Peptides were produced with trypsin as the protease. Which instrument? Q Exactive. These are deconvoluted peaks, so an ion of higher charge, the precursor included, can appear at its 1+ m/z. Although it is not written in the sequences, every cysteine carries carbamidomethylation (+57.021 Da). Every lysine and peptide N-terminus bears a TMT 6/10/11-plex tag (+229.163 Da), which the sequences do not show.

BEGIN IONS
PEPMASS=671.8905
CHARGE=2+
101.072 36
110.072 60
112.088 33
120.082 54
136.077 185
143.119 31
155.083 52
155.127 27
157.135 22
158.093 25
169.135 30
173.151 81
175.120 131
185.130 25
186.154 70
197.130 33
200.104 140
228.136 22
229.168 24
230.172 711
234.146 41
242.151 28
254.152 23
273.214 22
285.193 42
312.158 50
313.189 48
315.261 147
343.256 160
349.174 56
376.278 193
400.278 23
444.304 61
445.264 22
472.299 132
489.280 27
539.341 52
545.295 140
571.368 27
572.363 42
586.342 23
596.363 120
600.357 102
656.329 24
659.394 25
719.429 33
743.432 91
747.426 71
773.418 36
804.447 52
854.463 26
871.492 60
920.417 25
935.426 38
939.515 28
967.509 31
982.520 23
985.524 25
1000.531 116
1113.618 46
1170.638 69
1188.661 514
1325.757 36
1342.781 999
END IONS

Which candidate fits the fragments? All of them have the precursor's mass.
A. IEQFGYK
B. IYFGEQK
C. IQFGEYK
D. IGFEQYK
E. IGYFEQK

Answer: A
Matched ions (b and y): 12 for A, 4 for B, 6 for C, 7 for D and 5 for E.

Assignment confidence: very high
Identified fragments: 1342.78 parent, 230.17 cleaved tag, 376.28 y1, 136.08 Y immonium, 343.26 b1, 315.26 a1, 472.30 b2, 596.36 y3, 1000.53 y6, 600.36 b3, 743.43 y4, 747.43 b4, 444.30 a2, 871.49 y5, 120.08 F immonium, 804.45 b5, 539.34 y2, 572.36 a3, 101.07 Q immonium, 719.43 a4, 967.51 b6, 939.52 a6, 854.46 y5-NH3, 982.52 y6-H2O